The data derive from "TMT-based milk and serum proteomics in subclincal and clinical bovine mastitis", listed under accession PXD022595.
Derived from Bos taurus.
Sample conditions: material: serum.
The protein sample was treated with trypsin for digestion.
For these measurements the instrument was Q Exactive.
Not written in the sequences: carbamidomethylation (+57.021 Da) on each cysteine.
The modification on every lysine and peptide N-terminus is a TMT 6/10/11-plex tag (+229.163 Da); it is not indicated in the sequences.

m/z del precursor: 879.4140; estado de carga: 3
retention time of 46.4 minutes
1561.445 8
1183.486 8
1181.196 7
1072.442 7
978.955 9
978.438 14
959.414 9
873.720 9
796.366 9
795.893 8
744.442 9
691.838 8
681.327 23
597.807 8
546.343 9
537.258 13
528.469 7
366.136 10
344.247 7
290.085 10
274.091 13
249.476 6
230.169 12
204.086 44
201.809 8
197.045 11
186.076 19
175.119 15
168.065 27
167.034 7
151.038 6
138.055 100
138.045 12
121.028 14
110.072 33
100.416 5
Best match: RPGAEPGNEGSTAHSYN[+0.9840]QYSQR - 90%
Modified residues: deamidation on N17
Chemical formula: C107[13C]4H167N34[15N]O40
Calculated monoisotopic mass: 2635.2214 Da
Observed mass: 2635.220 Da
Order taken from the database: R1-G10, S11-T12, A13-H14, Q18-Q21
Ion assignments: 110.07 imm. H, 681.33 y5, 175.12 y1, 978.44 b17²⁺, 230.17 cleaved tag, 796.37 y6, 959.41 y7, 795.89 b14²⁺, 597.81 b10²⁺, 691.84 b12²⁺